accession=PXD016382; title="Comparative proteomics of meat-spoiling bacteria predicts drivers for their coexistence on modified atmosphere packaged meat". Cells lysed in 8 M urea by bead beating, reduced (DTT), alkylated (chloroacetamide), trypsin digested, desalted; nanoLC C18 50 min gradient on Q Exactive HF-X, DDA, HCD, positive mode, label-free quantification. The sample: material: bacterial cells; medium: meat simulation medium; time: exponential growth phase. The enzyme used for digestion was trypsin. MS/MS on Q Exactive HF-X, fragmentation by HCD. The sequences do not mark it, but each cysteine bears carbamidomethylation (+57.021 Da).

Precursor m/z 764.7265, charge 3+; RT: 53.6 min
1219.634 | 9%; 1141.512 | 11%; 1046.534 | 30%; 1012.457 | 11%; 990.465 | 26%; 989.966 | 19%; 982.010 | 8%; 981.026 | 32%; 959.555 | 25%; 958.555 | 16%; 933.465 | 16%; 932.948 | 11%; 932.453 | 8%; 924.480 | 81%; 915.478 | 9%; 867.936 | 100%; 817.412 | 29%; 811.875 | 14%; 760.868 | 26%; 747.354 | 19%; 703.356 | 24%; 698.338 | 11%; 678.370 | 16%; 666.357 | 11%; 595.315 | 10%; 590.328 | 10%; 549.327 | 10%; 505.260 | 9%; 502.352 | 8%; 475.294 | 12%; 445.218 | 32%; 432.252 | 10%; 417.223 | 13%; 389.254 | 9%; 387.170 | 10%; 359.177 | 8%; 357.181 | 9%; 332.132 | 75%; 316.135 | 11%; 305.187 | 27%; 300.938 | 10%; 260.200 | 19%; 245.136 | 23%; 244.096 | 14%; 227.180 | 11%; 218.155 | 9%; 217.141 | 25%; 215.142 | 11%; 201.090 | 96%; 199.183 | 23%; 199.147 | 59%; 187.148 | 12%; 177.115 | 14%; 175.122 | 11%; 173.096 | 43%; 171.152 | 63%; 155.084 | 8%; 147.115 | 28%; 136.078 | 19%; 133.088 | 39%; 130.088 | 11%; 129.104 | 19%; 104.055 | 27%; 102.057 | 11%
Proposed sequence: AEMLITIDGESAKDLDDAVSAK (confidence 0.99)
Mods: none; Elemental formula: C96H162N24O38S; Precursor error: +16.3 ppm; Share of listed intensity explained: 61%; Backbone bonds with an ion: 14 of 21; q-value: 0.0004; Protein: Ribonuclease R (rnr, A0A1D2JW07); Position in protein: 256-277; Taxon: Brochothrix thermosphacta; Measured neutral mass: 2291.158 Da; Residues the ladder does not order: A1-E2, G9-E10, S11-K13, D14-D16, A18-V19
Marked peaks:
1219.634 | 9% = y12; 1141.512 | 11% = ?; 1046.534 | 30% = y20++; 1012.457 | 11% = ?; 990.465 | 26% = ?; 989.966 | 19% = ?; 982.010 | 8% = ?; 981.026 | 32% = y19++; 959.555 | 25% = ?; 958.555 | 16% = ?; 933.465 | 16% = y9; 932.948 | 11% = ?; 932.453 | 8% = ?; 924.480 | 81% = y18++; 915.478 | 9% = y18-H2O++; 867.936 | 100% = y17++; 817.412 | 29% = y16++; 811.875 | 14% = ?; 760.868 | 26% = y15++; 747.354 | 19% = ?; 703.356 | 24% = y14++; 698.338 | 11% = ?; 678.370 | 16% = ?; 666.357 | 11% = ?; 595.315 | 10% = ?; 590.328 | 10% = y6; 549.327 | 10% = ?; 505.260 | 9% = ?; 502.352 | 8% = ?; 475.294 | 12% = y5; 445.218 | 32% = b4; 432.252 | 10% = ?; 417.223 | 13% = a4; 389.254 | 9% = ?; 387.170 | 10% = ?; 359.177 | 8% = ?; 357.181 | 9% = ?; 332.132 | 75% = b3; 316.135 | 11% = ?; 305.187 | 27% = y3; 300.938 | 10% = ?; 260.200 | 19% = ?; 245.136 | 23% = int. ML; 244.096 | 14% = ?; 227.180 | 11% = int. LI; 218.155 | 9% = y2; 217.141 | 25% = int. ML-CO; 215.142 | 11% = int. IT; 201.090 | 96% = b2; 199.183 | 23% = int. LI-CO; 199.147 | 59% = ?; 187.148 | 12% = int. IT-CO; 177.115 | 14% = ?; 175.122 | 11% = ?; 173.096 | 43% = a2; 171.152 | 63% = ?; 155.084 | 8% = ?; 147.115 | 28% = y1; 136.078 | 19% = ?; 133.088 | 39% = ?; 130.088 | 11% = y1-NH3; 129.104 | 19% = y1-H2O; 104.055 | 27% = imm. M; 102.057 | 11% = imm. E